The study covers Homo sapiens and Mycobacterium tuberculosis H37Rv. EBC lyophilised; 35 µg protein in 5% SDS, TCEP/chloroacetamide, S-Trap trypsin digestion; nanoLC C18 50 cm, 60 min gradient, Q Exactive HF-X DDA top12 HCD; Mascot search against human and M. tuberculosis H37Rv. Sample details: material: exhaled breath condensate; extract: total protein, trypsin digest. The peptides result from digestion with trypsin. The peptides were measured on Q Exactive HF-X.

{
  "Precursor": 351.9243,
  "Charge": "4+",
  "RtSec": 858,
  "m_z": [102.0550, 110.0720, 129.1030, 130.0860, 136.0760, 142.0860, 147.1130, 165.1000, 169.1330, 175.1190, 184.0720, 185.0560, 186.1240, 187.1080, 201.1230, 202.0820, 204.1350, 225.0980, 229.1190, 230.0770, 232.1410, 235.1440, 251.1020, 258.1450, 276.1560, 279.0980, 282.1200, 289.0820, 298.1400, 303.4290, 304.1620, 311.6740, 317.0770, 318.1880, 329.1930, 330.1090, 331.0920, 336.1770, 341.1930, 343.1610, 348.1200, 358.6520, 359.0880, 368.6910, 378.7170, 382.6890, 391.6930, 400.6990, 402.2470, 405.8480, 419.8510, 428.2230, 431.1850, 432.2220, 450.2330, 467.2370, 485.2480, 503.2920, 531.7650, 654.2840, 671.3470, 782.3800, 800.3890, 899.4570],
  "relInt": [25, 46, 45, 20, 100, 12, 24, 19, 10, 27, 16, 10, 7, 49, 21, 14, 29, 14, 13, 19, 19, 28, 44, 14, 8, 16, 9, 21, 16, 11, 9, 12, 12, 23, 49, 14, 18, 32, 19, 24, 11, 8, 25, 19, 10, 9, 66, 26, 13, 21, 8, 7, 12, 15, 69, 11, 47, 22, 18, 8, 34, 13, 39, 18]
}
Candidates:
* INDYVEK[+58.0055]GSHGK 0.75
Precursor neutral mass: 1403.668 Da
Assignments: 102.0550 (immonium E) | 110.0720 (immonium H) | 129.1030 (y1-H2O) | 130.0860 (y1-NH3) | 136.0760 (immonium Y) | 147.1130 (y1) | 186.1240 (y2-H2O) | 187.1080 (y2-NH3) | 201.1230 (internal-VE-CO) | 202.0820 (internal-ND-CO) | 204.1350 (y2) | 225.0980 (internal-SH) | 229.1190 (internal-VE) | 230.0770 (internal-ND) | 251.1020 (internal-DY-CO) | 279.0980 (internal-DY) | 282.1200 (internal-GSH) | 336.1770 (y6++) | 341.1930 (y3) | 343.1610 (b3) | 391.6930 (y7-H2O++) | 400.6990 (y7++) | 428.2230 (y4) | 450.2330 (y8++) | 467.2370 (y5-H2O) | 485.2480 (y5) | 531.7650 (y9++) | 671.3470 (y6) | 782.3800 (y7-H2O) | 800.3890 (y7) | 899.4570 (y8)